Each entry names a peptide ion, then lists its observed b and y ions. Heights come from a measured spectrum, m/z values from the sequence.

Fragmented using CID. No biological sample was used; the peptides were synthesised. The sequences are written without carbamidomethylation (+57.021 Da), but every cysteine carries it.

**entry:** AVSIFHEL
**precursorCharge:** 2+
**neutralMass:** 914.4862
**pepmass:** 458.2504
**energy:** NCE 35
m/z|I|assignment
171.11|0.23|b2
258.14|0.07|b3
371.23|0.07|b4
373.20|0.08|y6++
392.70|0.09|b7++
398.20|0.03|y3
422.73|0.01|y7++
518.30|0.02|b5
545.27|0.26|y4
655.36|0.02|b6
658.36|0.09|y5
745.39|1.00|y6
784.40|0.05|b7

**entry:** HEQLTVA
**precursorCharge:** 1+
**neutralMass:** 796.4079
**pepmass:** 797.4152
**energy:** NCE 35
m/z|I|assignment
267.11|0.05|b2
395.17|0.08|b3
508.25|0.26|b4
531.31|0.08|y5
609.30|0.27|b5
708.37|1.00|b6

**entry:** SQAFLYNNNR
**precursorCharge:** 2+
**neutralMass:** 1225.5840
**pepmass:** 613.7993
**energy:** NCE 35
m/z|I|assignment
175.12|0.02|y1
216.10|0.31|b2
287.14|0.31|b3
289.16|0.11|y2
397.20|0.04|y6++
403.20|0.16|y3
434.20|0.25|b4
470.74|0.02|y7++
506.25|0.14|y8++
517.25|0.52|y4
547.29|0.46|b5
570.28|0.17|y9++
680.31|1.00|y5
710.35|0.20|b6
793.40|0.60|y6
824.39|0.05|b7
938.44|0.08|b8
940.46|0.60|y7
1011.50|0.77|y8
1052.48|0.07|b9

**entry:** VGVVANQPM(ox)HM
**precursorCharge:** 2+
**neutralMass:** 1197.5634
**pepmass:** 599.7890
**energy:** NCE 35
m/z|I|assignment
256.17|0.16|b3
287.12|0.06|y2
355.23|0.08|b4
422.68|0.01|y7++
426.27|0.11|b5
434.15|0.02|y3
472.21|0.15|y8++
521.74|0.13|y9++
525.26|0.15|b10++
531.21|1.00|y4
540.31|0.06|b6
550.25|0.05|y10++
659.26|0.07|y5
668.37|0.22|b7
773.31|0.47|y6
844.34|0.60|y7
912.46|0.03|b9
943.41|0.25|y8
1099.50|0.02|y10

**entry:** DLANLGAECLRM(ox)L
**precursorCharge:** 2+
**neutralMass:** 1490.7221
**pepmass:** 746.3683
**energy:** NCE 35
m/z|I|assignment
229.12|0.04|b2
279.14|0.10|y2
300.16|0.04|b3
414.20|0.10|b4
435.24|0.33|y3
454.72|0.01|y7++
483.23|0.02|y8++
527.28|0.36|b5
539.77|0.04|y9++
548.32|0.14|y4
584.30|0.06|b6
596.79|0.21|y10++
607.30|0.06|b11++
632.31|0.22|y11++
655.34|0.08|b7
680.82|0.55|b12++
688.85|0.66|y12++
708.35|0.33|y5
784.38|0.07|b8
837.40|0.41|y6
908.43|0.23|y7
944.41|0.05|b9
965.45|1.00|y8
1057.50|0.18|b10
1078.54|0.18|y9
1192.58|0.09|y10
1213.60|0.32|b11
1263.62|0.02|y11

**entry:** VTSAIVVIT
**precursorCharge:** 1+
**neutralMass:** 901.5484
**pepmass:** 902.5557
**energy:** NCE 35
m/z|I|assignment
472.28|0.08|b5
571.34|0.31|b6
670.41|0.63|b7
783.50|1.00|b8

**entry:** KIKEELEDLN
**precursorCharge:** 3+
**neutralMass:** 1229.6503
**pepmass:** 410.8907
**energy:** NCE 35
m/z|I|assignment
133.06|0.15|y1
242.19|0.02|b2
314.69|0.02|b5++
371.23|0.03|b6++
435.75|0.04|b7++
493.26|0.22|b8++
499.32|0.01|b4
549.81|1.00|b9++
551.78|0.01|y9++

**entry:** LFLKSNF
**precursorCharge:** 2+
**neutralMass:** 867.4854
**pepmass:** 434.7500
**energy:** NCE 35
m/z|I|assignment
166.09|0.03|y1
261.16|0.42|b2
374.24|0.05|b3
378.21|0.02|y6++
495.26|0.09|y4
608.34|1.00|y5
703.41|0.05|b6
755.41|0.08|y6

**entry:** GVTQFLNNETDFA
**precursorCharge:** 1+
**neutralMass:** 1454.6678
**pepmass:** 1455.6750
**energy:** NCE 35
m/z|I|assignment
453.20|0.01|y4
533.27|0.02|b5
646.36|0.07|b6
696.28|0.02|y6
760.40|0.08|b7
810.33|0.14|y7
874.44|0.10|b8
923.41|0.12|y8
1003.48|0.17|b9
1070.48|0.17|y9
1104.53|0.15|b10
1219.56|0.63|b11
1299.59|0.03|y11
1366.63|1.00|b12
1398.65|0.04|y12

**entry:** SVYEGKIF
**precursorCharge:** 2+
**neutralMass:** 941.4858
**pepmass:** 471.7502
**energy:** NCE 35
m/z|I|assignment
166.09|0.10|y1
187.11|0.28|b2
279.17|0.03|y2
350.17|0.08|b3
378.70|0.72|y6++
389.21|0.02|b7++
407.27|0.02|y3
428.23|0.19|y7++
464.29|0.18|y4
479.21|0.03|b4
593.33|0.18|y5
664.33|0.05|b6
756.39|1.00|y6
777.41|0.24|b7

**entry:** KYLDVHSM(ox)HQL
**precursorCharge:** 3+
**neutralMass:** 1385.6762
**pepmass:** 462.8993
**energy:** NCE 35
m/z|I|assignment
260.16|0.02|y2
378.71|0.03|b6++
384.68|0.03|y6++
397.22|0.02|y3
434.21|1.00|y7++
491.72|0.02|y8++
520.28|0.34|b4
548.27|0.06|y9++
564.27|0.16|b9++
619.34|0.03|b5
628.30|0.09|b10++
629.80|0.25|y10++
631.29|0.07|y5

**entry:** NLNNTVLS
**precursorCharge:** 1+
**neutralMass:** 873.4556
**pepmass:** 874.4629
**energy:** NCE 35
m/z|I|assignment
342.18|0.03|b3
456.22|0.08|b4
533.29|0.05|y5
557.27|0.24|b5
647.34|0.07|y6
656.34|1.00|b6
769.42|0.80|b7